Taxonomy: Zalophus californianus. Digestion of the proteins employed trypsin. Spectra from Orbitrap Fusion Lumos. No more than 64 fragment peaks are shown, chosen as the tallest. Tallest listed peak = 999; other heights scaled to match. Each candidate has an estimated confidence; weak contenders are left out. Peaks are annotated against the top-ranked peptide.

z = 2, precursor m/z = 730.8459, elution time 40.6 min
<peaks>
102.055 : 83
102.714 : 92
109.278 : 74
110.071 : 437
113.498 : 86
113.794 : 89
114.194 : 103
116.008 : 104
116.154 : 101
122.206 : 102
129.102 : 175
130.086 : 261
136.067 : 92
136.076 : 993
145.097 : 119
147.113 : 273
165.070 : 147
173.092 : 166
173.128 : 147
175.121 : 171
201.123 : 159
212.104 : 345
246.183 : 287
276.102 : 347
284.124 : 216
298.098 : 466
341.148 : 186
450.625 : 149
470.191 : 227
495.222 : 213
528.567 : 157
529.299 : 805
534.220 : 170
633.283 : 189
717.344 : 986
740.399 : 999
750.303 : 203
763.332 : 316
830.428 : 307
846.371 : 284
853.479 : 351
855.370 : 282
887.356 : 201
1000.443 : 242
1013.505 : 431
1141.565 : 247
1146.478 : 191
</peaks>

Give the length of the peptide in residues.
The peptide has 13 residues.

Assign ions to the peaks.
y1 +K (147.113), y2 +V (246.183), y5 +PAD (529.299), y7 +PN (740.399), y8 +L (853.479), y9 +C[Carbamidomethyl] (1013.505), y10 +Q (1141.565), b2 +TA (173.092), y1-18 (129.102), y1-17 (130.086), a2 (145.097), PAD internal (284.124), PNPAD internal (495.222)

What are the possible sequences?
TAM[Oxidation]QC[Carbamidomethyl]LPNPADVK
Reliability: 99%
Also possible: none in contention

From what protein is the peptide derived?
C4b-binding protein alpha chain isoform X1 (C4BPA, A0A6J2ESF8), residues 585 to 597.